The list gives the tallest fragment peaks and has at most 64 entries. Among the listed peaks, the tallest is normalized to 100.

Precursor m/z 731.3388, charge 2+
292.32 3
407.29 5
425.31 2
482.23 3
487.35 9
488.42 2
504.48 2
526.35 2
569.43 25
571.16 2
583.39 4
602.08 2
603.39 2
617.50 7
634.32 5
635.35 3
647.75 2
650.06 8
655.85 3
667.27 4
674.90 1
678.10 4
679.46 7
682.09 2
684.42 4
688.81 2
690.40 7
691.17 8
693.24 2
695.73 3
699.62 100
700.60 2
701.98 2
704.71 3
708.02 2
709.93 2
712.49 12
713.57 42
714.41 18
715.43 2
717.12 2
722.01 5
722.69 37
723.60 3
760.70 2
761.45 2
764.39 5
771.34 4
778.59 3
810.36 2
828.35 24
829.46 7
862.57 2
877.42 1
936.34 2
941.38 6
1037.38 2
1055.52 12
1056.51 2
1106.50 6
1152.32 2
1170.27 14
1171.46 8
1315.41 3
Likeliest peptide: YKDNLGSTGTM(ox)MK
Certainty: 55%
Also possible: YKDNLGSTGTMM(ox)K, 45%
Peak labels for the leading candidate:
* 292.32 = b2
* 425.31 = y3
* 583.39 = y5
* 634.32 = b5
* 667.27 = y6-NH3
* 684.42 = y6
* 691.17 = b6
* 722.69 = prec-H2O++
* 771.34 = y7
* 810.36 = y8-H2O
* 828.35 = y8
* 829.46 = y8 isotope
* 941.38 = y9
* 1055.52 = y10
* 1056.51 = y10 isotope
* 1170.27 = y11
* 1171.46 = y11 isotope
* 1315.41 = b12

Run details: The study covers Bathymodiolus thermophilus and Bathymodiolus azoricus. Recorded for this sample: material: gill tissue. Proteolysis was carried out with trypsin. Low-resolution MS/MS; allow 0.5 m/z on fragment masses.